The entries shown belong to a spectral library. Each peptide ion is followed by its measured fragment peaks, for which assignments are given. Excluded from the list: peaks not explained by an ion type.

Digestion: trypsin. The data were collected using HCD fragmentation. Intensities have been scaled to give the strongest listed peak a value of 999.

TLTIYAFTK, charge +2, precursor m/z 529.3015
120.081,828 = immonium F
129.103,632 = y1-H2O
130.087,316 = y1-NH3
136.076,517 = immonium Y
147.113,511 = y1
187.145,999 = a2
197.129,117 = b2-H2O
215.140,285 = b2
248.162,202 = y2
395.230,82 = y3
629.333,157 = y5
843.466,190 = y7
Confidence: 99%

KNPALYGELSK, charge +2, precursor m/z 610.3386
129.103,999 = y1-H2O
130.087,246 = y1-NH3
136.076,204 = immonium Y
147.113,307 = y1
226.121,102 = b2-NH3
234.147,106 = y2
243.146,51 = b2
258.146,54 = y5-H2O++
533.297,46 = y5
696.353,60 = y6
809.447,62 = y7
977.534,160 = y9
1091.578,36 = y10
Confidence: 99%

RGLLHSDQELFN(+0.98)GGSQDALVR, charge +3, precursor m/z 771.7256
110.072,505 = immonium H
120.081,824 = immonium F
143.118,88 = GL-CO internal
171.114,80 = GL internal
175.120,488 = y1
215.139,131 = EL-CO internal
225.099,187 = HS internal
243.136,112 = EL internal
390.213,248 = b7++
454.243,311 = b8++
458.311,171 = y4
509.759,89 = b9-H2O++
510.255,123 = b9-NH3++
518.764,999 = b9++
575.305,270 = b10++
577.364,149 = b5
630.321,68 = y12-H2O++
779.422,171 = b7
788.438,85 = y7
845.458,134 = y8
902.473,357 = y9
907.475,80 = b8
999.490,73 = y10-H2O
1000.478,70 = y10-NH3
1017.500,668 = y10
1036.520,222 = b9
1164.571,495 = y11
1277.655,73 = y12
Confidence: 99%